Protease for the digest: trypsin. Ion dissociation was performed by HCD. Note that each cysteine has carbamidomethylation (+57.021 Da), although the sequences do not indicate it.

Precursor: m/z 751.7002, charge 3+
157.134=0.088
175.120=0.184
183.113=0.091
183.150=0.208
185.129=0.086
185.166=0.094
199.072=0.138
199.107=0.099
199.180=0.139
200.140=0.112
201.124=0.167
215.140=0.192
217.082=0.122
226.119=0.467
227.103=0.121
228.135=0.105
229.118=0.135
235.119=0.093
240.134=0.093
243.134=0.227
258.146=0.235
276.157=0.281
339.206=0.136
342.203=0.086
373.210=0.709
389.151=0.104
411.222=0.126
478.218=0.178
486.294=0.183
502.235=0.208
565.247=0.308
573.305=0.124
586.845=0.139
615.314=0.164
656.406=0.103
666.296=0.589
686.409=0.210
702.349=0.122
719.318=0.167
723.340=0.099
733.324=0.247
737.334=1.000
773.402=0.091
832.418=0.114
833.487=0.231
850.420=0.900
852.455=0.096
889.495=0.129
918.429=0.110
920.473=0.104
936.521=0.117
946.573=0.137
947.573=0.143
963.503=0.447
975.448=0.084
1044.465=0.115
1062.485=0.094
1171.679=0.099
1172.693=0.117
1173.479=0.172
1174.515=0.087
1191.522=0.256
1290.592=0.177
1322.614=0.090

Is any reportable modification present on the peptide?
No.

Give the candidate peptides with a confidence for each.
IDLCLSSEGSEVILATSSDEK - 99%

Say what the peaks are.
737.334 [y7+]; 850.420 [y8+]; 373.210 [internal LATS]; 666.296 [y6+]; 963.503 [y9+]; 565.247 [y5+]; 276.157 [y2+]; 1191.522 [b11+]; 258.146 [y2-H2O+]; 502.235 [b4+]; 478.218 [y4+]; 1290.592 [b12+]; 719.318 [y7-H2O+]; 201.124 [a2+]; 615.314 [b5+]; 199.072 [internal SE-H2O]; 229.118 [b2+]; 217.082 [internal SE]; 702.349 [b6+]; 1044.465 [b10-H2O+]; 832.418 [y8-H2O+]; 918.429 [b8+]; 389.151 [internal DLC]; 1062.485 [b10+]; 157.134 [internal LA-CO]; 185.129 [internal LA]; 342.203 [b3+]; 975.448 [b9+]